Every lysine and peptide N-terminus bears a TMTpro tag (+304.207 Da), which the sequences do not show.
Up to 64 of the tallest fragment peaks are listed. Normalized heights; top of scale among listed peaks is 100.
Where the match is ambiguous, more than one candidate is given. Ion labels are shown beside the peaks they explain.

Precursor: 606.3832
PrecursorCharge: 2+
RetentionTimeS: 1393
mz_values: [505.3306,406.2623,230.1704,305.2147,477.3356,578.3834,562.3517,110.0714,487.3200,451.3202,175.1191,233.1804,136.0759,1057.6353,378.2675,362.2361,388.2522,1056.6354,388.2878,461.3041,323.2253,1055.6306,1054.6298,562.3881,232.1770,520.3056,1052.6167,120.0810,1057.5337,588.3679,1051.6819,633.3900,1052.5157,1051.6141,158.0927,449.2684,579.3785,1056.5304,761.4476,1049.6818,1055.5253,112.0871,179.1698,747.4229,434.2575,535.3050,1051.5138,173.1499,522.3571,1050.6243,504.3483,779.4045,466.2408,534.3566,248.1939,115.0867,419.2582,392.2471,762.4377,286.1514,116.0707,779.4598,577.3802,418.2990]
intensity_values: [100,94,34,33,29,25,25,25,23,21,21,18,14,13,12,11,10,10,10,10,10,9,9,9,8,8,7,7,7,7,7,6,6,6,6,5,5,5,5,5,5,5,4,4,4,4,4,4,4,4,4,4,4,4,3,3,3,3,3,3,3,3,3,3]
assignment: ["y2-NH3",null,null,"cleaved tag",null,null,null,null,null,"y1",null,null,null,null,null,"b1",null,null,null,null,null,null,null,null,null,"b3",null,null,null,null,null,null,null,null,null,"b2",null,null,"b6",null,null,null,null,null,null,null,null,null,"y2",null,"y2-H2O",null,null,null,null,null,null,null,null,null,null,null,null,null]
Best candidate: GSAGLAK
Assignment confidence: 55%
Next best: GSALGAK, 25%; GAVTGAK, 20%

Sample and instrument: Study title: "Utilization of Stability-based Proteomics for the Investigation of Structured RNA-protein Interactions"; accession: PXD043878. The sample comes from Homo sapiens. Recorded for this sample: strain: LNCaP; material: nuclear lysate. Cleaved with trypsin. The fragmentation method was HCD, and the measurements were made on Orbitrap Exploris 480.